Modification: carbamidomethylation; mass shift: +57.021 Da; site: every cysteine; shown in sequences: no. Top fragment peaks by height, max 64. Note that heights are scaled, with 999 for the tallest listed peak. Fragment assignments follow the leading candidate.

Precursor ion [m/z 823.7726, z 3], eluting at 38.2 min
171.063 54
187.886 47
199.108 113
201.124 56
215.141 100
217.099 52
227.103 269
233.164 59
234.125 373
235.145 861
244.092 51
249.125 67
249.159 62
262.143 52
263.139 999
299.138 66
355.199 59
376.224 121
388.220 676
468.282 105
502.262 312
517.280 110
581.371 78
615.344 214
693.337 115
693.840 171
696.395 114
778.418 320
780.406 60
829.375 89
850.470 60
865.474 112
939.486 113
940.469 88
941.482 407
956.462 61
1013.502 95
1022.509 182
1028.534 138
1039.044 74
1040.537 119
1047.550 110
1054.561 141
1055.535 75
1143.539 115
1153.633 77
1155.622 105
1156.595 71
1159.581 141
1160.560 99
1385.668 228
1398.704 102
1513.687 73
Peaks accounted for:
263.139	b2
235.145	a2
388.220	y4
941.482	y8
778.418	y7
502.262	y5
227.103	PE internal
615.344	y6
1054.561	y9
376.224	b3
696.395	PEKLLD internal
199.108	PE-CO internal
1047.550	y18 2+
468.282	IPEK internal
1155.622	y10
1398.704	y12
215.141	TL internal
581.371	PEKLL internal
1153.633	y20 2+
1039.044	y18-NH3 2+
1513.687	y13
299.138	NPS internal
355.199	PEK internal
244.092	NE internal
Proposed peptide: YVIPEKLLDNETLYYLNPSGK
Confidence: almost certain, 99%
Modified residues: none
Precursor mass error: +4.9 ppm

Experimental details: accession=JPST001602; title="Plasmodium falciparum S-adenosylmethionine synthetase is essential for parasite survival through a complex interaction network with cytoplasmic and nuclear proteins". Sample details: organism: Plasmodium falciparum; strain: NF54; extract: streptavidin pull-down of biotinylated proteins; method: nanoLC-MS/MS Orbitrap Exploris 480 DDA positive mode. Proteolytic enzyme: trypsin. Fragmentation by HCD.